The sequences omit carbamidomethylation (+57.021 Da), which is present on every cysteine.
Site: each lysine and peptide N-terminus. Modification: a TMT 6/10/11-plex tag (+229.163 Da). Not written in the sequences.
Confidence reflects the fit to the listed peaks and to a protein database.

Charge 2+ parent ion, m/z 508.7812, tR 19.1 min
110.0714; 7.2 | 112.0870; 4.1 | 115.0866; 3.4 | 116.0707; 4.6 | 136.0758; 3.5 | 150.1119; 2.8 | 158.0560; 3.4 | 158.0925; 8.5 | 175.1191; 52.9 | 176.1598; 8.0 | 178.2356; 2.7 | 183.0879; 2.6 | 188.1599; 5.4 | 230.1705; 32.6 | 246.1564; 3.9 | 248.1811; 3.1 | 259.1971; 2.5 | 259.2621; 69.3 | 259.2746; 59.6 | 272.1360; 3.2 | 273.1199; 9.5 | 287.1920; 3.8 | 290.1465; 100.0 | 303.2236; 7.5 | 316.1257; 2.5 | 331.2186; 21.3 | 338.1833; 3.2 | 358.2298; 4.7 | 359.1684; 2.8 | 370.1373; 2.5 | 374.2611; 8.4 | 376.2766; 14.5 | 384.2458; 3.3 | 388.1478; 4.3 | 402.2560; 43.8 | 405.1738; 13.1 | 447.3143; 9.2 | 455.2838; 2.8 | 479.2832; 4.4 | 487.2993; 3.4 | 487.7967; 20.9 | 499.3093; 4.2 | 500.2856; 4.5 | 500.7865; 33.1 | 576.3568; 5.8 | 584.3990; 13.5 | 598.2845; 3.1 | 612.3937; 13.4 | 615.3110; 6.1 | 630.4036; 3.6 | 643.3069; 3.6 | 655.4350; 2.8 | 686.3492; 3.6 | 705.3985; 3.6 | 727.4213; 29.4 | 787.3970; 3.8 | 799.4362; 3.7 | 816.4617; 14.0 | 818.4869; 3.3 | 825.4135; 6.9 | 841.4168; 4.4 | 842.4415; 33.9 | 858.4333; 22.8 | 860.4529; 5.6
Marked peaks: 175.1191 y1 | 290.1465 y2 | 405.1738 y3 | 615.3110 y5 | 686.3492 y6 | 331.2186 b1 | 402.2560 b2 | 499.3093 b3 | 612.3937 b4 | 727.4213 b5 | 842.4415 b6 | 158.0925 y1-NH3 | 272.1360 y2-H2O | 273.1199 y2-NH3 | 388.1478 y3-NH3 | 598.2845 y5-NH3 | 384.2458 b2-H2O | 825.4135 b6-NH3 | 303.2236 a1 | 374.2611 a2 | 584.3990 a4 | 112.0870 Imm-R-NH3 | 230.1705 whole tag
Best match: TAPLN[+0.9840]DR
Est. probability: 0.99
Formula: C40[13C]4H74N11[15N]O15 | Precursor mass error: -2.2 ppm | Backbone bonds with an ion: 6 of 6

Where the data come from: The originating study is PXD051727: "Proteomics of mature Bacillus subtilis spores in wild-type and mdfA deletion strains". The sample comes from Bacillus subtilis PY79. Sample details: strain: PY79; material: mature spores; extract: high pH reversed-phase peptide fraction; fraction: 1. Proteolysis was carried out with trypsin. Acquisition was done on Orbitrap Fusion.